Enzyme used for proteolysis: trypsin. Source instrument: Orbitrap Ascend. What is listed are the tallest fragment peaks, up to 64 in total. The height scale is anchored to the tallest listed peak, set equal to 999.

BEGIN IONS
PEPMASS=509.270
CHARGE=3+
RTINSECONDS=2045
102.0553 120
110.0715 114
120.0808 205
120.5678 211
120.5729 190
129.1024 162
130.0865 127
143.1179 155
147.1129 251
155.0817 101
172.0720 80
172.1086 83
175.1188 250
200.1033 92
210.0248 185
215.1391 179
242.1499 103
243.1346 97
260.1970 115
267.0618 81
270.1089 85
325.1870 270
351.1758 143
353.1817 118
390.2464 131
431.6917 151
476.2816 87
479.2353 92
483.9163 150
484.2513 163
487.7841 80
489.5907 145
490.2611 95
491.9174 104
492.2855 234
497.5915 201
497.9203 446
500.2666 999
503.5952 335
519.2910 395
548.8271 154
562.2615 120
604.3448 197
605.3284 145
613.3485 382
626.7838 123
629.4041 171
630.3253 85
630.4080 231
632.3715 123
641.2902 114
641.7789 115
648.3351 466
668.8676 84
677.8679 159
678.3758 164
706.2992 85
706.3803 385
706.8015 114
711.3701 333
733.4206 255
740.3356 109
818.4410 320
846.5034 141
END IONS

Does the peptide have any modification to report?
Nope.

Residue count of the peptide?
The peptide has 13 residues.

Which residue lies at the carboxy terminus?
It is lysine (K).

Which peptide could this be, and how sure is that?
NGEEIHLTLESRK (prob. 99%)

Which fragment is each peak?
y1 (147.1129), y3 (390.2464), y4 (519.2910), y5 (632.3715), y6 (733.4206), y7 (846.5034), y8++ (492.2855), y9++ (548.8271), y10++ (613.3485), y11++ (677.8679), y12++ (706.3803), b2 (172.0720), y1-H2O (129.1024), y1-NH3 (130.0865), y10-H2O++ (604.3448), y11-H2O++ (668.8676), parent-NH3+++ (503.5952), immonium E (102.0553), immonium H (110.0715), y11++ M+1 (678.3758)

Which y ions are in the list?
y1, y3, y4, y5, y6, y7, y8, y9, y10, y11 and y12.

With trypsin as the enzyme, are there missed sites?
1 (after R12).

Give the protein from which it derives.
Condensin complex subunit dpy-26 (dpy-26, G5EGE9), residues 136 to 148.